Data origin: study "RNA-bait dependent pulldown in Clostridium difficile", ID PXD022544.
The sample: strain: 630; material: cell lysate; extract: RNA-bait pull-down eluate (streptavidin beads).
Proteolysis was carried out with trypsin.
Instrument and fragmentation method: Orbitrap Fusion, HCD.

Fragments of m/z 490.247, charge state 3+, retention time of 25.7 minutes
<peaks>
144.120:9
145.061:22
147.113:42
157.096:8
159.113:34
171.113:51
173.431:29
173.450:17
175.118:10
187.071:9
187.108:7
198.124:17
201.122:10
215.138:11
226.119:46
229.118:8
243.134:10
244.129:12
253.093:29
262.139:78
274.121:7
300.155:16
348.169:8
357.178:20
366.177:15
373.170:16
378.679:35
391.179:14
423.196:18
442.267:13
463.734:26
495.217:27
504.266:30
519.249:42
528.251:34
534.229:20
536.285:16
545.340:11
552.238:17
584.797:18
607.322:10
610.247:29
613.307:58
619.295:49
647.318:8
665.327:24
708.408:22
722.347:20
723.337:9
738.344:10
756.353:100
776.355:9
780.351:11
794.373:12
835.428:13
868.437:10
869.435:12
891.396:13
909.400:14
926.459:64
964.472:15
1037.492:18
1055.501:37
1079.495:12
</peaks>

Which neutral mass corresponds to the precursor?
It comes to 1467.719 Da, via (m/z − 1.00728) × 3.

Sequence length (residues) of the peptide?
14 amino acid residues.

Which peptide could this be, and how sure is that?
GSVGLEGIHDIEDK, probability 0.99

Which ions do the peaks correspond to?
147.113 y1+, 262.139 y2+, 391.179 y3+, 504.266 y4+, 619.295 y5+, 756.353 y6+, 378.679 y6++, 869.435 y7+, 926.459 y8+, 463.734 y8++, 1055.501 y9+, 528.251 y9++, 584.797 y10++, 613.307 y11++, 145.061 b2+, 244.129 b3+, 373.170 y3-H2O+, 738.344 y6-H2O+, 1037.492 y9-H2O+, 519.249 y9-H2O++, 226.119 b3-H2O+, 157.096 VG internal, 159.113 SV-CO internal, 171.113 GL internal, 187.071 EG internal, 187.108 SV internal, 201.122 DI-CO internal, 215.138 LE-CO internal, 229.118 DI internal, 243.134 LE internal, 253.093 HD internal, 300.155 GLE internal, 357.178 GLEG internal, 366.177 IHD internal, 423.196 GIHD internal, 495.217 HDIE internal

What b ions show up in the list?
b2 and b3.

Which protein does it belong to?
Endonuclease MutS2 (mutS2, Q189Q3), residues 61 to 74.